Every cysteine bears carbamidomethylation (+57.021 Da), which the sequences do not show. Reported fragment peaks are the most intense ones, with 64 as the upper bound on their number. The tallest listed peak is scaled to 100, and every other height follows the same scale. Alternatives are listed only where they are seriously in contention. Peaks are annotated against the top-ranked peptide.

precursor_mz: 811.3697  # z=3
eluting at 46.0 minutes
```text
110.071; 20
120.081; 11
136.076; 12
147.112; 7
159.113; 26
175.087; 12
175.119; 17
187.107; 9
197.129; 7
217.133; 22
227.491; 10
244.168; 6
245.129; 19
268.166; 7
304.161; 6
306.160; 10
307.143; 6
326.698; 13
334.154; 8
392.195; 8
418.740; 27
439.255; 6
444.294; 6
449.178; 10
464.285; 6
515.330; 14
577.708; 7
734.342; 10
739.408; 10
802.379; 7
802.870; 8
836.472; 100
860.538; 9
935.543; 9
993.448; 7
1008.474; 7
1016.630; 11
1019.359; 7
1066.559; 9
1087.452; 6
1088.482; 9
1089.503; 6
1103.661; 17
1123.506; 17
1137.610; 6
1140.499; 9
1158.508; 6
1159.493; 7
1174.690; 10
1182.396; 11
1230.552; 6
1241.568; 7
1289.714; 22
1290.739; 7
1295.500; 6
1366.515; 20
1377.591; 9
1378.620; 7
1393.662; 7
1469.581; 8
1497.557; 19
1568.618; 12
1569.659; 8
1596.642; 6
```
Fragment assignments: 175.119 [y1 +R]; 444.294 [y4 +VVA]; 515.330 [y5 +A]; 326.698 [y6(2+) +H]; 739.408 [y7 +S]; 836.472 [y8 +P]; 418.740 [y8(2+)]; 935.543 [y9 +V]; 1137.610 [y11 +AM]; 1008.474 [y17(2+)]; 1123.506 [y19(2+) +DD]; 187.107 [b2 +SV]; 1182.396 [b9]; 1295.500 [b10 +L]; 1366.515 [b11 +A]; 1497.557 [b12 +M]; 1596.642 [b13 +V]; 159.113 [a2]; 197.129 [int VP]; 110.071 [imm. H]; 136.076 [imm. Y]
Candidate peptides:
1. SVDDYQECYLAMVPSHAVVAR plus a sodium ion in place of a proton (+21.982 Da), site not determined | fairly high, 90%
From protein: Serotransferrin (TF, Q29443); Neutral mass: 2431.087 Da

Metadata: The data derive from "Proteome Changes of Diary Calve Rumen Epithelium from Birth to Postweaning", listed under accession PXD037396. The sample originates from Bos taurus. Sample conditions: strain: Holstein; material: rumen epithelium. Digestion enzyme: trypsin. The measurements used Q Exactive HF as the mass spectrometer and HCD for fragmentation.